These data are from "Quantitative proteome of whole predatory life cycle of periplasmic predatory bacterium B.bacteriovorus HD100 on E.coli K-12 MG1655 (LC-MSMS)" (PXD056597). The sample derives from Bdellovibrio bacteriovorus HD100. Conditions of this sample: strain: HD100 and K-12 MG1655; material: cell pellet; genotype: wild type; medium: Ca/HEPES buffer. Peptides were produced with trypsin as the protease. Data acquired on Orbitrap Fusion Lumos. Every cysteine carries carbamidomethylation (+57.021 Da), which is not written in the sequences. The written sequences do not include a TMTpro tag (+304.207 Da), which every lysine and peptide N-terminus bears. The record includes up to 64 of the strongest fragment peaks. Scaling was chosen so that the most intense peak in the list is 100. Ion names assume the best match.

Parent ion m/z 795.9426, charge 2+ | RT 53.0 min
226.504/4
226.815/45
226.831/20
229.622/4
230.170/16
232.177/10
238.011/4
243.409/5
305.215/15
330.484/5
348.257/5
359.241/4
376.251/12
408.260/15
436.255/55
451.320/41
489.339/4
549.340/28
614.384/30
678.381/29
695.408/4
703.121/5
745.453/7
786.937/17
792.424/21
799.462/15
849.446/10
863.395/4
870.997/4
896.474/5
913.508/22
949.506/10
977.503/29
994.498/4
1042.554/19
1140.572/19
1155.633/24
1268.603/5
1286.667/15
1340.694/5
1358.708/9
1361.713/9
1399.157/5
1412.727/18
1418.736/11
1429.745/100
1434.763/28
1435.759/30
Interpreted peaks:
451.320,y1
614.384,y2
799.462,y4
913.508,y5
1042.554,y6
1155.633,y7
436.255,b1
549.340,b2
678.381,b3
792.424,b4
849.446,b5
977.503,b6
1140.572,b7
896.474,y5-NH3
408.260,a1
949.506,a6
786.937,parent-H2O 2+
305.215,tag ion
Best hit: MIENGQYK (very strong, 99%)
Molecular formula: C58[13C]14H117N13[15N]4O20S; Monoisotopic mass: 1589.8733 Da; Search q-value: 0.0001; Taxon: Bdellovibrio bacteriovorus; Residues the ladder does not order: none